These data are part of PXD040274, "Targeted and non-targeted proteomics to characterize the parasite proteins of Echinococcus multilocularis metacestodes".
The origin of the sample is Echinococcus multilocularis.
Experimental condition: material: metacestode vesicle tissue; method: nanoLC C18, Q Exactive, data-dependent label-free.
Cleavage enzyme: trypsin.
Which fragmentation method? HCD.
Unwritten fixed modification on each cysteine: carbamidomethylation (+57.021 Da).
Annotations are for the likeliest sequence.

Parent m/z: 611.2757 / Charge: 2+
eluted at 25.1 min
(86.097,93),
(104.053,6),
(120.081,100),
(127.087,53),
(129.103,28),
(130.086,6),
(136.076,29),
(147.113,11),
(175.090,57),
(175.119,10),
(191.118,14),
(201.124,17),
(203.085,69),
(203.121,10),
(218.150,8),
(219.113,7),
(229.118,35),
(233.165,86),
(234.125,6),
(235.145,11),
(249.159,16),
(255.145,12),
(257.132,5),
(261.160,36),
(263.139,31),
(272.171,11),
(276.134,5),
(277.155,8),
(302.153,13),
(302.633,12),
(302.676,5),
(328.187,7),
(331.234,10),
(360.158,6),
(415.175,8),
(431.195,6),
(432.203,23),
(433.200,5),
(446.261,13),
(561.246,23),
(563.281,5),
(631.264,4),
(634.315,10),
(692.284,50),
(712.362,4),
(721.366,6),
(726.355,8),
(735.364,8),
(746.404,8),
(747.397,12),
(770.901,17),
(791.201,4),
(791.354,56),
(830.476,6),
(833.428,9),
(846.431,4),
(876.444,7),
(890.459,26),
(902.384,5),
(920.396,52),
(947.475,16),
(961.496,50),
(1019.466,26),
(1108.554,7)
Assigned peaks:
  175.119 y1
  272.171 y2
  432.203 y3
  561.246 y4
  692.284 y5
  791.354 y6
  920.396 y7
  1019.466 y8
  203.085 b2
  302.153 b3
  431.195 b4
  255.145 y2-NH3
  415.175 y3-NH3
  902.384 y7-H2O
  175.090 a2
  328.187 int. VEV
  360.158 int. MVE
  104.053 imm M
Hits:
* AMVEVMECPR (near certain)
Modified residues: only the fixed ones | Molecular formula: C49H84N14O16S3 | Monoisotopic mass: 1220.5352 Da | Explained intensity: 34% | Bond coverage: 8 of 9 | Residues the ladder does not order: A1-M2
Probable second peptide in the scan: IFAGSSNVDLAK (2+, m/z 611.33): y1 147.113, y2 218.150, b2 261.160, y3 331.234, y4 446.261, b6 563.281, y7 746.404, y9 890.459, y10 961.496